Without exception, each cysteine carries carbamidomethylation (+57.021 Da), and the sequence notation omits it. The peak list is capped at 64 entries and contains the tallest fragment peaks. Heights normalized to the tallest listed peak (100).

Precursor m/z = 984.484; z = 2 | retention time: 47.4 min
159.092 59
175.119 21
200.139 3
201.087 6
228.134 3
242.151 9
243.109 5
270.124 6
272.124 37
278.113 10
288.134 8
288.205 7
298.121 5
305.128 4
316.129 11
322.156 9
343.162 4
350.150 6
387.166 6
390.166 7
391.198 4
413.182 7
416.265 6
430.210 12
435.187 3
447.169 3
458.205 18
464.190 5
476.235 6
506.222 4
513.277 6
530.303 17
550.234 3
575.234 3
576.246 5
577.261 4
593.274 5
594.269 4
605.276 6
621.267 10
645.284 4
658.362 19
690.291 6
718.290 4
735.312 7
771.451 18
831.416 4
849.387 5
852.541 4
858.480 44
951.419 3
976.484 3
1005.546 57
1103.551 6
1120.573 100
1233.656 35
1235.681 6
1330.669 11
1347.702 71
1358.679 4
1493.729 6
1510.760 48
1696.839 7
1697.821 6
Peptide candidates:
1) AAEWYNIDFSLQNQLR	confident, 99%
Mods: none
Calculated monoisotopic mass: 1966.9537 Da
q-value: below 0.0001
Protein: Protein flightless-1 homolog (FLII, Q13045)
Species: Homo sapiens
Neutral mass: 1966.953 Da
Labelled peaks:
* 1120.573 = y9
* 1347.702 = y11
* 159.092 = W immonium
* 1005.546 = y8
* 1510.760 = y12
* 858.480 = y7
* 272.124 = b3
* 1233.656 = y10
* 175.119 = y1
* 658.362 = y5
* 458.205 = b4
* 771.451 = y6
* 530.303 = y4
* 430.210 = a4
* 316.129 = int(EW)
* 1330.669 = y11-17
* 621.267 = b5
* 278.113 = int(YN)
* 322.156 = int(WY-28)
* 242.151 = int(LQ)
* 288.134 = int(EW-28)
* 288.205 = y2
* 735.312 = b6
* 1696.839 = y13
* 387.166 = int(AEW)
* 1493.729 = y12-17
* 1103.551 = y9-17
* 350.150 = int(WY)
* 201.087 = int(AE)
* 513.277 = y4-17
* 416.265 = y3
* 593.274 = a5
* 464.190 = int(WYN)
* 243.109 = int(QN)
* 343.162 = int(NID)
* 506.222 = int(YNID)
* 391.198 = int(YNI)
* 718.290 = b6-17
* 200.139 = int(NI-28)
* 550.234 = int(AEWY)
* 228.134 = int(NI)

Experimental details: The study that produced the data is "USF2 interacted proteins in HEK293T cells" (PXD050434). The specimen is from Homo sapiens. Sample conditions: strain: HEK293T; material: cells; genotype: overexpression of GFP-USF2; treatment: GFP-Trap pull-down (bait GFP-USF2); extract: GFP-Trap eluate. Enzyme used for proteolysis: trypsin. Spectra were recorded on Orbitrap Exploris 240 using HCD fragmentation.